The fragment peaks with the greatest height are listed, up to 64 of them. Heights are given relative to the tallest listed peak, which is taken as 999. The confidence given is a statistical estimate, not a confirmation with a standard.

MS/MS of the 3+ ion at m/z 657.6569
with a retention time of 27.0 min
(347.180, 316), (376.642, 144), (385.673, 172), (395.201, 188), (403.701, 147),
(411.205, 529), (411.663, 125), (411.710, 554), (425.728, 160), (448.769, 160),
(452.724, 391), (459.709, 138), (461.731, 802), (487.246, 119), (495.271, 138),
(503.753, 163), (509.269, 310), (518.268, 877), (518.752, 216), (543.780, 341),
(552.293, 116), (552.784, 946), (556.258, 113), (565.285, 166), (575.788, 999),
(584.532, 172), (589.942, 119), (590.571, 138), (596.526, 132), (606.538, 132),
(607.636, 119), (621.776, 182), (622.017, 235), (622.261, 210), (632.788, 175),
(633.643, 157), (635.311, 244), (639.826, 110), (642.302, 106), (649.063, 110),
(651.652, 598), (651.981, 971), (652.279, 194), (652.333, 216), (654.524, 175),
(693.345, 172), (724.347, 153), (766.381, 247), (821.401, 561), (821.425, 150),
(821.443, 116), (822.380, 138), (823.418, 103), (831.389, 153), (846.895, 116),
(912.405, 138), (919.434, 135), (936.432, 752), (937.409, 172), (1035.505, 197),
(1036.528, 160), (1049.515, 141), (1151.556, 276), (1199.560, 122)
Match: GHRDVQQTLS(+27.99)PGDELYK - good
Chemical formula: C84H131N25O30
Matched intensity: 53%
Bonds covered: 9 of 16
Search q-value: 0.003
From protein: Peptidoglycan recognition protein 1 (PGLYRP1, Q8SPP7)
Taxon: Bos taurus
Precursor neutral mass: 1969.949 Da
Order taken from the database: G1-V5, G12-D13, E14-L15, Y16-K17
Marked peaks: 552.293 (y4); 724.347 (y6); 936.432 (y8); 1049.515 (y9); 639.826 (y11^2); 565.285 (b5); 693.345 (b6); 347.180 (b6^2); 821.401 (b7); 411.205 (b7^2); 461.731 (b8^2); 518.268 (b9^2); 575.788 (b10^2); 831.389 (b15^2); 459.709 (y8-18^2); 452.724 (b8-18^2); 509.269 (b9-18^2); 822.380 (b15-18^2); 651.652 (p-18^3); 651.981 (p-17^3); 411.710 (b7^2 iso1)

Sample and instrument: organism=Bos taurus. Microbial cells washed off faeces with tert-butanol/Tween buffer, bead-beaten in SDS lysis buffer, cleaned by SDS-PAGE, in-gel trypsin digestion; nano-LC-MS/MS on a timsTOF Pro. Conditions of this sample: material: feces; setting: rewilded free-ranging herd, forest and coastal foraging; extract: microbial cell protein, in-gel tryptic digest. The proteins were cleaved with trypsin. Spectra were acquired on timsTOF Pro.